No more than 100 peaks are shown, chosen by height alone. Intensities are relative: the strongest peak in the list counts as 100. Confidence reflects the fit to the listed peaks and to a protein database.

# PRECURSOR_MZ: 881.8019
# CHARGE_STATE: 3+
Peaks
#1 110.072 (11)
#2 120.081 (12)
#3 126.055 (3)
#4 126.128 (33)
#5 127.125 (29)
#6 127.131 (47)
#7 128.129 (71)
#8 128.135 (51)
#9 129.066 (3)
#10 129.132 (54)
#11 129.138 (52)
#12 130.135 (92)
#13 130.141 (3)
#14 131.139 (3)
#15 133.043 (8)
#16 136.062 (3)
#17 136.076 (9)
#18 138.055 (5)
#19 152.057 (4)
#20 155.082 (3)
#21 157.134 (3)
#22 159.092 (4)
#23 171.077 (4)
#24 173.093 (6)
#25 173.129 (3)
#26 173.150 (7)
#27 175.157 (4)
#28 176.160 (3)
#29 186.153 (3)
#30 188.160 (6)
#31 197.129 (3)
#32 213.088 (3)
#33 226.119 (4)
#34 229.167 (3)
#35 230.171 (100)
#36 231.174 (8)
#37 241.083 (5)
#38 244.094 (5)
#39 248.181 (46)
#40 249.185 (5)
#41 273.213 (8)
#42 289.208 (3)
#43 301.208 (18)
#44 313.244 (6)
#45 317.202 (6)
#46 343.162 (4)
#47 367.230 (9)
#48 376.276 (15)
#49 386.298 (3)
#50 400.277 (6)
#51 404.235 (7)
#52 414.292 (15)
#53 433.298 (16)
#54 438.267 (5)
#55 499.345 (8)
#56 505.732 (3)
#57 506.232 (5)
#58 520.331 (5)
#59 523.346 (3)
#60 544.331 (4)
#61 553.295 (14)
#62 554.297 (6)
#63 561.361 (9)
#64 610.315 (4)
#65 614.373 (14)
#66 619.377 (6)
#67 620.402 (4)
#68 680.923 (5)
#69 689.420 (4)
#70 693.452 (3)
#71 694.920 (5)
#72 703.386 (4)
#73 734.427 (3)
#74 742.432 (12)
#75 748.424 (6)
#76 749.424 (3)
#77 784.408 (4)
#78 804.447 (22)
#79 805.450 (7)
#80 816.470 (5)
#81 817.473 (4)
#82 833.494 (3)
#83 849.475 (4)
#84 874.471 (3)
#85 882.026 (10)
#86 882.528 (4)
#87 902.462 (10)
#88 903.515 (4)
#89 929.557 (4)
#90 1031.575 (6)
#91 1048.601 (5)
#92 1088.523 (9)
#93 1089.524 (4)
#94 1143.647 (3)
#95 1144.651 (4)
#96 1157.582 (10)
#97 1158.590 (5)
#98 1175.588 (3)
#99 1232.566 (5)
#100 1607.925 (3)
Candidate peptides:
- [+229.1629]-ALFQDVQK[+229.1629]PS[+79.9663]QDEWGK[+229.1629]: secure, 99%
Theoretical neutral mass: 2642.3714 Da | Precursor mass error: +4.7 ppm | Share of listed intensity explained: 65% | Precursor neutral mass: 2642.384 Da | Stretches of unproven order: P9-D12
Ions assigned:
| m/z | ion |
|---|---|
| 120.081 | imm F |
| 126.128 | reporter |
| 127.125 | reporter |
| 127.131 | reporter |
| 128.129 | reporter |
| 128.135 | reporter |
| 129.132 | reporter |
| 129.138 | reporter |
| 130.135 | reporter |
| 130.141 | reporter |
| 131.139 | reporter |
| 159.092 | imm W |
| 230.171 | intact tag |
| 231.174 | intact tag iso1 |
| 273.213 | a1 |
| 301.208 | b1 |
| 343.162 | internal QDV |
| 376.276 | y1 |
| 386.298 | a2 |
| 414.292 | b2 |
| 433.298 | y2 |
| 561.361 | b3 |
| 619.377 | y3 |
| 689.420 | b4 |
| 694.920 | b8++ |
| 748.424 | y4 |
| 749.424 | y4 iso1 |
| 804.447 | b5 |
| 805.450 | b5 iso1 |
| 903.515 | b6 |
| 1031.575 | b7 |
| 1157.582 | y8-H3PO4 |
| 1158.590 | y8-H3PO4 iso1 |

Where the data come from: The sample was obtained from Mus musculus. The study examines signaling changes underlying beta-cell dysfunction in obese diabetic db/db mice and their recovery toward a normal phenotype when moved from a hyperglycemic to a euglycemic environment. Pancreatic islets from db/db and wild-type mice were profiled by TMT-based quantitative phosphoproteomics and sialylated N-glycopeptide proteomics. Sample details: strain: C57BL/6J; material: pancreatic islets.